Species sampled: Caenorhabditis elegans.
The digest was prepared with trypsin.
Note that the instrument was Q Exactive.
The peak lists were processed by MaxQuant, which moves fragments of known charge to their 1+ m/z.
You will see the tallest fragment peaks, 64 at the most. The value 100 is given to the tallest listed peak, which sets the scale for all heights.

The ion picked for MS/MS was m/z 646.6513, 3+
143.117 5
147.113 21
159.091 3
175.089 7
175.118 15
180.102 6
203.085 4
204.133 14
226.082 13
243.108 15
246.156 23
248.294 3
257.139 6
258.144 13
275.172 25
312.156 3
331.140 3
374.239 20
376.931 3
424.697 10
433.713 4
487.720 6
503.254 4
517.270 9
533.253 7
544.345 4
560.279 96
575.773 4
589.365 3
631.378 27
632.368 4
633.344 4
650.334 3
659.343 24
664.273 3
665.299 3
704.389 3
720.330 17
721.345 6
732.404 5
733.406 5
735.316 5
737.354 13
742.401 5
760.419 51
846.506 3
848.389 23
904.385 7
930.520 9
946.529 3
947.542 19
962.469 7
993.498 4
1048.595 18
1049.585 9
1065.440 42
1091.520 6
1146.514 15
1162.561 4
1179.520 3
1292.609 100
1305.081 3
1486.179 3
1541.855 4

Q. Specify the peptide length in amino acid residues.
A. Residues: 18.

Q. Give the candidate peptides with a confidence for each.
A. IYRGDDQC(cam)GIESAVVAGK, probability 99%

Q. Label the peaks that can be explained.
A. [(147.113, "y1"), (204.133, "y2"), (258.144, "y3-NH3"), (275.172, "y3"), (331.140, "C(cam)GI internal"), (374.239, "y4"), (424.697, "b7++"), (544.345, "y6"), (631.378, "y7"), (720.330, "b6"), (742.401, "y8-H2O"), (760.419, "y8"), (848.389, "b7"), (930.520, "y10"), (1065.440, "b9")]

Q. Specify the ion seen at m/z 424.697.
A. It is b7++ at m/z 424.697: the first 7 residues (IYRGDDQ), charge 2+.